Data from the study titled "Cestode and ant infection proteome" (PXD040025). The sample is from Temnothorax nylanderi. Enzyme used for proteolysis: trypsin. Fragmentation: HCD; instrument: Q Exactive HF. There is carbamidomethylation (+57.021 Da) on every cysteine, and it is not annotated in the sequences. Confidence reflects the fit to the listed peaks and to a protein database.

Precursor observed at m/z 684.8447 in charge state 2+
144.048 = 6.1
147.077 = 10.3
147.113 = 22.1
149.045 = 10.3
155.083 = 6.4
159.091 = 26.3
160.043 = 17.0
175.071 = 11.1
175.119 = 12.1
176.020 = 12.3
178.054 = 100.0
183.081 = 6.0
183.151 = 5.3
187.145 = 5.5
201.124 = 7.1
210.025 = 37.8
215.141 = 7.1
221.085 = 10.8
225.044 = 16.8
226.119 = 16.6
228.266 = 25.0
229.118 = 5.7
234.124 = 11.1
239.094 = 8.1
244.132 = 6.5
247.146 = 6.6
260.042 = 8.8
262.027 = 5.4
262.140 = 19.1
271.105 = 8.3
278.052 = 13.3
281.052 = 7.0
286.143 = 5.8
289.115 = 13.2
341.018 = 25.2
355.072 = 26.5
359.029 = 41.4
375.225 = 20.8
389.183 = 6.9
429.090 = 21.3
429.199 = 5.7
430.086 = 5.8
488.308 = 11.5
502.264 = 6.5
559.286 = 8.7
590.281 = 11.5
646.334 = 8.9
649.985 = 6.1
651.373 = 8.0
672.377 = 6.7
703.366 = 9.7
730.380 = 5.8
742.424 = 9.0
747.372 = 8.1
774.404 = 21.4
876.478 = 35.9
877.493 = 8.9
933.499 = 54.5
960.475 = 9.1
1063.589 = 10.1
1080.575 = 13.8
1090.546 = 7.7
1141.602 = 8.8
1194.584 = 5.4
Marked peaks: 147.113 y1, 262.140 y2, 375.225 y3, 488.308 y4, 651.373 y5, 876.478 y7, 933.499 y8, 1080.575 y9, 175.071 b2, 289.115 b3, 244.132 y2-H2O, 271.105 b3-H2O, 147.077 a2, 389.183 PQY internal, 502.264 PQYL internal, 730.380 PQYLLD internal
Interpretation: SSNFGPQYLLDK
How sure: 0.99
Mods: none; Elemental formula: C62H93N15O20; Theoretical neutral mass: 1367.6721 Da; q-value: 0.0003; Order not fixed by the main ion series: P6-Q7